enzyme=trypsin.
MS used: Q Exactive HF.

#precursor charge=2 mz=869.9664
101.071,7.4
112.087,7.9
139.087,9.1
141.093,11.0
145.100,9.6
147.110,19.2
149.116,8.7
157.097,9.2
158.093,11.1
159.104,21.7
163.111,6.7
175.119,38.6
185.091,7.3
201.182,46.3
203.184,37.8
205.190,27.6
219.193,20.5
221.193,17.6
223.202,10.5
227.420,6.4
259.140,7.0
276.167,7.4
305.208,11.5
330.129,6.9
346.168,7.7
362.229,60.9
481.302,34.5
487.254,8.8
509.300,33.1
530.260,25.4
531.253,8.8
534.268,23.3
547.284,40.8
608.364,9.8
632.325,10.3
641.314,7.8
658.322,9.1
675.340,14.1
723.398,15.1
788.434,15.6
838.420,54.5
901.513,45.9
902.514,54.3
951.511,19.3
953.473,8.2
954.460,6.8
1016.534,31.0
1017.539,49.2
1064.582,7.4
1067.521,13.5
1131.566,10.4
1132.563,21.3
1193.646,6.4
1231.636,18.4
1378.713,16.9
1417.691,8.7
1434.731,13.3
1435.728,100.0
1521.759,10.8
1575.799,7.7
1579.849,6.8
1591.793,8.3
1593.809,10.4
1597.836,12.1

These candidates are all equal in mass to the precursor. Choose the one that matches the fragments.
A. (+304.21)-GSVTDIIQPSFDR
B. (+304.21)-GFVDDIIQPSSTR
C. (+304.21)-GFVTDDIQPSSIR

The answer is B. Match counts for b and y ions: 2 for A, 15 for B and 5 for C.

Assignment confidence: 99%
What each peak is:
- 175.12: y1
- 276.17: y2
- 547.28: y5
- 675.34: y6
- 788.43: y7
- 901.51: y8
- 1016.53: y9
- 1131.57: y10
- 362.23: b1
- 509.30: b2
- 608.36: b3
- 723.40: b4
- 838.42: b5
- 951.51: b6
- 1064.58: b7
- 158.09: y1-NH3
- 259.14: y2-NH3
- 346.17: y3-NH3
- 530.26: y5-NH3
- 658.32: y6-NH3
- 481.30: a2
- 157.10: int(PS-CO)
- 185.09: int(PS)
- 330.13: int(VDD)
- 101.07: imm(Q)
- 112.09: imm(R-NH3)